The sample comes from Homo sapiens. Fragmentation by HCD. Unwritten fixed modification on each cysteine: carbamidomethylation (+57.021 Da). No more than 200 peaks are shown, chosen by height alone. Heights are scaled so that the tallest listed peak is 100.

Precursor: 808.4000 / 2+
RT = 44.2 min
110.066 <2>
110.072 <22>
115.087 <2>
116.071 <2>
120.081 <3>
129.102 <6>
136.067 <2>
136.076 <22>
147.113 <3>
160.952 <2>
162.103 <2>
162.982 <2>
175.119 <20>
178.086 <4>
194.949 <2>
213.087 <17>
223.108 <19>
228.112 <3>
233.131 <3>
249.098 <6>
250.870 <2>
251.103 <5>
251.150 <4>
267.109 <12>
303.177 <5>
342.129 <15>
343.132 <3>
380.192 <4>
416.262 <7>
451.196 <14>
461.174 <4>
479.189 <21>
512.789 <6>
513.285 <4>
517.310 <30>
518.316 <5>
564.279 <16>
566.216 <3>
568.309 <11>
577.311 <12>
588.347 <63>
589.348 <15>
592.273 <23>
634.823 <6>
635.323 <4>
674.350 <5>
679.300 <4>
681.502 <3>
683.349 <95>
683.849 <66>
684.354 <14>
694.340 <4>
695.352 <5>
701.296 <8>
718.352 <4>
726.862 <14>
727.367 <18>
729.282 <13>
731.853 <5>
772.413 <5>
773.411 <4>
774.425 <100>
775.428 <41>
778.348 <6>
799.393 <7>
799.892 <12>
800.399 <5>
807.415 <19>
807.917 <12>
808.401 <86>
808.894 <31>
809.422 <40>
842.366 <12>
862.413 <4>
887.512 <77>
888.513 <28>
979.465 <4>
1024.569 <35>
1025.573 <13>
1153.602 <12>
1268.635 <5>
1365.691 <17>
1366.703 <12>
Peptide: YSPDEHLWATLQR
Confidence: firm
Modified residues: none
Taxon: Homo sapiens
Observed mass: 1614.785 Da
Residues the ladder does not order: none
Peak labels: 110.072 imm. H, 136.076 imm. Y, 175.119 y1, 213.087 internal PD, 223.108 a2, 249.098 internal EH-18, 251.103 b2, 251.150 internal HL, 267.109 internal EH, 303.177 y2, 342.129 internal PDE, 343.132 internal PDE+i, 380.192 internal EHL, 416.262 y3, 479.189 internal PDEH, 512.789 y8^2, 513.285 y8^2+i, 517.310 y4, 518.316 y4+i, 568.309 y9-18^2, 577.311 y9^2, 588.347 y5, 589.348 y5+i, 592.273 internal PDEHL, 634.823 y10^2, 635.323 y10^2+i, 674.350 y11-18^2, 683.349 y11^2, 683.849 y11^2+i, 684.354 y11^2+2i, 718.352 y12-17^2, 726.862 y12^2, 727.367 y12^2+i, 729.282 b6, 774.425 y6, 775.428 y6+i, 778.348 internal PDEHLW, 799.393 precursor-18^2, 799.892 precursor-18^2+i, 800.399 precursor-18^2+2i, 808.401 precursor^2, 842.366 b7, 887.512 y7, 888.513 y7+i, 1024.569 y8, 1025.573 y8+i, 1153.602 y9, 1268.635 y10, 1365.691 y11, 1366.703 y11+i